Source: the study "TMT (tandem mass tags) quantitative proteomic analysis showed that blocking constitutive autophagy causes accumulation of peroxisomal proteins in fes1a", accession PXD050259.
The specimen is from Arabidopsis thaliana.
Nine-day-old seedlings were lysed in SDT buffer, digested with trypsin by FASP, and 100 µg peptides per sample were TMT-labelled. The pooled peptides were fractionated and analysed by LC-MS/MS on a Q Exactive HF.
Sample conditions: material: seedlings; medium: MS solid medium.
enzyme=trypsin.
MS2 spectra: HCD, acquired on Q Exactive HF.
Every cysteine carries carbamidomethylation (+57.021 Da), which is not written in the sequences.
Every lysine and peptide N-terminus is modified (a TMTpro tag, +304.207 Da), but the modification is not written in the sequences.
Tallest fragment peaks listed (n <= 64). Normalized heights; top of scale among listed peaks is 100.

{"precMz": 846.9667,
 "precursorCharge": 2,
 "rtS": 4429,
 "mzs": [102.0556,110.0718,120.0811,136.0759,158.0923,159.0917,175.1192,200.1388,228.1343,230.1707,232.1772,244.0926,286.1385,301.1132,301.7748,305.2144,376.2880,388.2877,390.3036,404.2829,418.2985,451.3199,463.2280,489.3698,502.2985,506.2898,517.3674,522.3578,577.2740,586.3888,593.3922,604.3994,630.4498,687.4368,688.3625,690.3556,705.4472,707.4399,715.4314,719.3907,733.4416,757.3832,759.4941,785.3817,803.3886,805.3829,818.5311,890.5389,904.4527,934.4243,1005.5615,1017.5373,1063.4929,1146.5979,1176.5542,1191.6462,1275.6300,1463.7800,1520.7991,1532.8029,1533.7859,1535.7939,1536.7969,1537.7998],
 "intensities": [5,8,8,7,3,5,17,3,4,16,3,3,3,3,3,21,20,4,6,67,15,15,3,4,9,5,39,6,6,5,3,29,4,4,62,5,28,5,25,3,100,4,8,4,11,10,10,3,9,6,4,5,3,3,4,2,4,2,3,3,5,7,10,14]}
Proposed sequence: LVLEMN(deam)GEVVER
Match confidence: 99%
Other possibilities: none in contention
Elemental formula: C67[13C]7H126N16[15N]2O24S; Theoretical neutral mass: 1691.9089 Da; Share of listed intensity explained: 32%; Bond coverage: 8 of 11
Peaks accounted for:
* 688.36 = y6
* 517.37 = b2
* 305.21 = intact tag
* 175.12 = y1
* 418.30 = b1
* 803.39 = y7
* 502.30 = y4
* 759.49 = b4
* 934.42 = y8
* 390.30 = a1
* 102.06 = imm E
* 1176.55 = y10
* 630.45 = b3
* 1275.63 = y11
* 489.37 = a2
* 1005.56 = b6
* 785.38 = y7-H2O
* 158.09 = y1-NH3
* 286.14 = internal GEV
* 890.54 = b5